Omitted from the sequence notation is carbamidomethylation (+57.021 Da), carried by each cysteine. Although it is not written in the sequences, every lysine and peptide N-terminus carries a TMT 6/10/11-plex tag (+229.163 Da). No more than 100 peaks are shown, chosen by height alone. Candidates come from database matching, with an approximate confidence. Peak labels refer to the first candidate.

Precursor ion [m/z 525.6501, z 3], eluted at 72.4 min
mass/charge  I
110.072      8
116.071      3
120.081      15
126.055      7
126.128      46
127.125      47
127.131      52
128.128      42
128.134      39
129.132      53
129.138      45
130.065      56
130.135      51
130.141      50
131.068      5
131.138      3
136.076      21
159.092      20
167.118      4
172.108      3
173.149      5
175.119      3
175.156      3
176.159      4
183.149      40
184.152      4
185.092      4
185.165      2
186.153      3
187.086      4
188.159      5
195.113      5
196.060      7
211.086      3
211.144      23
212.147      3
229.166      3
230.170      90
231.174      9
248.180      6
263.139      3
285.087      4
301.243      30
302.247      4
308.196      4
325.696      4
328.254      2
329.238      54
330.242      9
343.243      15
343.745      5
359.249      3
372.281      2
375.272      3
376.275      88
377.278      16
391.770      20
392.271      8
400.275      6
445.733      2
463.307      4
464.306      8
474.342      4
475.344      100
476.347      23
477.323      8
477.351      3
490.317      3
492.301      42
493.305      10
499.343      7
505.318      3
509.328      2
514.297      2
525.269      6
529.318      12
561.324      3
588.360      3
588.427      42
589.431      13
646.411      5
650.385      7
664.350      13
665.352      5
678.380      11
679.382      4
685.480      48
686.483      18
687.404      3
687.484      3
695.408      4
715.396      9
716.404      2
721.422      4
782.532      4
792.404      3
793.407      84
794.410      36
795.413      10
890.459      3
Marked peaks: {"376.275": "y1 +K", "475.344": "y2 +V", "588.427": "y3 +L", "685.480": "y4 +P", "343.243": "y4(2+)", "782.532": "y5 +P", "391.770": "y5(2+)", "329.238": "b1 +V", "492.301": "b2 +Y", "678.380": "b3 +W", "793.407": "b4 +D", "890.459": "b5 +P", "359.249": "y1-NH3", "301.243": "a1", "464.306": "a2", "650.385": "a3", "167.118": "int PP-CO", "183.149": "int PL-CO", "195.113": "int PP", "211.144": "int PL", "308.196": "int PPL", "136.076": "immonium Y", "159.092": "immonium W", "230.170": "tag ion", "126.128": "reporter ion", "127.125": "reporter ion", "127.131": "reporter ion", "128.128": "reporter ion", "128.134": "reporter ion", "129.132": "reporter ion", "129.138": "reporter ion", "130.135": "reporter ion", "130.141": "reporter ion", "131.138": "reporter ion", "184.152": "int PL-CO+i", "212.147": "int PL+i", "231.174": "tag ion+i", "302.247": "a1+i", "330.242": "b1+i", "343.745": "y4(2+)+i", "377.278": "y1+i", "392.271": "y5(2+)+i", "476.347": "y2+i", "477.351": "y2+2i", "493.305": "b2+i", "589.431": "y3+i", "679.382": "b3+i", "686.483": "y4+i", "687.484": "y4+2i", "794.410": "b4+i", "795.413": "b4+2i"}
Best hit: VYWDPPLVK
Assignment confidence: firm
Alternative assignments: none
Molecular formula: C72[13C]8H121N13[15N]2O17; Explained intensity: 83%; Bond coverage: 8 of 8; Source protein: Sushi repeat-containing protein SRPX2 (SRPX2, O60687); Observed mass: 1573.928 Da; Order not shown by the fragments: none

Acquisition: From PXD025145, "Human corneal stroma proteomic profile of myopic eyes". Sample from Homo sapiens. The sample: run type: fraction series; material: corneal stroma tissue (surgical lenticule); clinical group: myopia; tmt channels: low myopia (3 pools) and high myopia (3 pools); fraction: fraction 14. Cleaved with trypsin. Instrument = Q Exactive; fragmentation = HCD.